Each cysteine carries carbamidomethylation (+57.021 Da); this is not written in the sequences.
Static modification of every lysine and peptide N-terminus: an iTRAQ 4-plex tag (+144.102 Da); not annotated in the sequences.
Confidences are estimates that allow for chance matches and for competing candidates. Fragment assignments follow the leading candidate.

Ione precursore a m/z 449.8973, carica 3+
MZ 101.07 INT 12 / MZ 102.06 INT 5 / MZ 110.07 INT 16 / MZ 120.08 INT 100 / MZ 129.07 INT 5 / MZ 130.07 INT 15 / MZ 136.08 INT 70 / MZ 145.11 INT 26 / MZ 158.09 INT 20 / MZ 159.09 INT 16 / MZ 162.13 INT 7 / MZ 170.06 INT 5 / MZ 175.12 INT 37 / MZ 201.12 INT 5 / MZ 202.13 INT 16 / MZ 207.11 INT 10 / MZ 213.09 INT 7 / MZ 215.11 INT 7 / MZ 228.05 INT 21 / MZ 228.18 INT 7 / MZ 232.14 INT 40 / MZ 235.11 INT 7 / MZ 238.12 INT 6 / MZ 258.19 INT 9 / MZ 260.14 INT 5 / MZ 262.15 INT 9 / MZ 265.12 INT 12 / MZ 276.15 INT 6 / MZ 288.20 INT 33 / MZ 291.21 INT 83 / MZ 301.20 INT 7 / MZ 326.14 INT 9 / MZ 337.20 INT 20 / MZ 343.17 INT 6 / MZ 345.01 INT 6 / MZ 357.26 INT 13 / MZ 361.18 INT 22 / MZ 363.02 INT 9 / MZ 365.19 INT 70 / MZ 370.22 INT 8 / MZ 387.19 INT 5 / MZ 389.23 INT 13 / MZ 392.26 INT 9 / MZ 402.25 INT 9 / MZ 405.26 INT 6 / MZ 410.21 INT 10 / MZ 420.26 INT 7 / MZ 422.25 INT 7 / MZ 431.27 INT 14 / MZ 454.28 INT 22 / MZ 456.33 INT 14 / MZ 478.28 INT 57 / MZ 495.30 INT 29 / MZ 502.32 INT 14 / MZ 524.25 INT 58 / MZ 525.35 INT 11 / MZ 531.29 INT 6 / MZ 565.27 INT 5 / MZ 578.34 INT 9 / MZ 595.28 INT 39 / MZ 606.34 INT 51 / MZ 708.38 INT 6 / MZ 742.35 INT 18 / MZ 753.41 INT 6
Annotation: immonium Q 101.07; immonium E 102.06; immonium F 120.08; immonium Y 136.08; cleaved tag 145.11; y1-NH3 158.09; y1 175.12; b1 202.13; int AY-CO 207.11; y2-NH3 215.11; y2 232.14; int AY 235.11; a2 337.20; y3-H2O 343.17; y3 361.18; b2 365.19; b3 478.28; y4 524.25; y9-NH3++ 565.27; a4 578.34; y5 595.28; b4 606.34; y6 742.35; b5 753.41
Interpretation: GYLQFAYEGR, secure
Molecular formula: C60[13C]3H90N15[15N]O17; Calculated monoisotopic mass: 1346.6741 Da; Precursor error: -3.0 ppm; Cleavages seen: 9 of 9; Order not shown by the fragments: none

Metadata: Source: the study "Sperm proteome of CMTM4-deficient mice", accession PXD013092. Sampled organism(s): Mus musculus. The enzyme used for digestion was trypsin. MS instrument: Q Exactive.